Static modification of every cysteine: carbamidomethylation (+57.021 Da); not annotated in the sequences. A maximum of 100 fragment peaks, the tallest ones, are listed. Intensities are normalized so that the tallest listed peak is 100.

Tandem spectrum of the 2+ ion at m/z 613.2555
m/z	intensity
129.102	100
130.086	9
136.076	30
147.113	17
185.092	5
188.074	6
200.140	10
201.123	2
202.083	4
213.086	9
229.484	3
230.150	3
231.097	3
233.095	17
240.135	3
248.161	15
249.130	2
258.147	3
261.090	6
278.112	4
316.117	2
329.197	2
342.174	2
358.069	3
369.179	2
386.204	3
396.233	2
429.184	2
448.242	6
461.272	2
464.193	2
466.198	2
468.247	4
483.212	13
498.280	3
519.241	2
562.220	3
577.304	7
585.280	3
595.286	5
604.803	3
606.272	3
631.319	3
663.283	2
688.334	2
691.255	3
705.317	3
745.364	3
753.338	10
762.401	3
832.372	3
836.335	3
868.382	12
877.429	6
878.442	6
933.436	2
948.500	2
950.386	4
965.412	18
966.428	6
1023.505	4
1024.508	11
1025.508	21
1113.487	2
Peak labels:
y1 +K: 147.113
y4 +DEQ: 519.241
y5 +S: 606.272
y6 +F: 753.338
y7 +D: 868.382
y8 +P: 965.412
y8 2+: 483.212
b2 +ME: 261.090
y1-H2O: 129.102
y1-NH3: 130.086
y2-NH3: 258.147
y3-H2O: 386.204
a2: 233.095
PDFSDE internal: 691.255
Call: MEPDFSDEQK
Confidence: 99%
Also possible: n/a
Modifications: none; Elemental formula: C51H76N12O21S; Matched intensity: 47%; Backbone bonds with an ion: 6 of 9; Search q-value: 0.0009; Stretches of unproven order: M1-E2, D7-Q9

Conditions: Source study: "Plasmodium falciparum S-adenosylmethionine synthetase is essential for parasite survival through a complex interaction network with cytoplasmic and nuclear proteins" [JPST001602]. The sample: organism: Plasmodium falciparum; strain: NF54; extract: streptavidin pull-down of biotinylated proteins; method: nanoLC-MS/MS Orbitrap Exploris 480 DDA positive mode. Peptides were produced with trypsin as the protease. Note that fragmentation was by HCD.